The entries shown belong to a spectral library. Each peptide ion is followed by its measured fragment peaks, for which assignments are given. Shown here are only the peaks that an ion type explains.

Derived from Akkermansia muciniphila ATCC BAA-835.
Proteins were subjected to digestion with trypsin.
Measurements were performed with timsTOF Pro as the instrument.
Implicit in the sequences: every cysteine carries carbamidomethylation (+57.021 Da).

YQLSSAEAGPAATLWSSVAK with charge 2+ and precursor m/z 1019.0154
2037.006 ... 999 p
1745.898 ... 47 y_18
1258.683 ... 27 y_13
1188.642 ... 24 y_12 13C
1187.641 ... 18 y_12
1130.610 ... 52 y_11
1010.497 ... 16 p-NH3^2
907.410 ... 71 b_9
891.490 ... 31 y_8
864.947 ... 14 y_18-NH3^2
850.390 ... 98 b_8
832.385 ... 27 b_8-H2O
779.352 ... 97 b_7
677.354 ... 45 y_6
650.314 ... 22 b_6
632.298 ... 47 b_6-H2O
579.270 ... 48 b_5
561.269 ... 20 b_5-H2O
492.243 ... 28 b_4
491.280 ... 22 y_5
474.234 ... 17 b_4-H2O
405.210 ... 54 b_3
404.247 ... 25 y_4
359.189 ... 29 internal-LSSA
292.130 ... 24 b_2
Estimated confidence: 0.99

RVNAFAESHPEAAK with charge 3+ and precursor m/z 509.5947
1526.769 ... 999 p
1309.629 ... 191 b_12
1012.496 ... 183 b_9
994.484 ... 52 b_9-H2O
984.501 ... 84 a_9
939.457 ... 51 y_9
875.434 ... 193 b_8
868.414 ... 51 y_8
857.422 ... 43 b_8-H2O
847.443 ... 40 a_8
788.403 ... 166 b_7
760.406 ... 61 a_7
739.368 ... 100 y_7
690.835 ... 98 b_13^2
659.361 ... 141 b_6
652.341 ... 68 y_6
619.797 ... 151 b_11^2
588.324 ... 138 b_5
560.330 ... 79 a_5
515.280 ... 430 y_5
441.257 ... 142 b_4
413.261 ... 62 a_4
369.174 ... 36 internal-PEAA
298.139 ... 63 internal-PEA
Estimated confidence: 0.99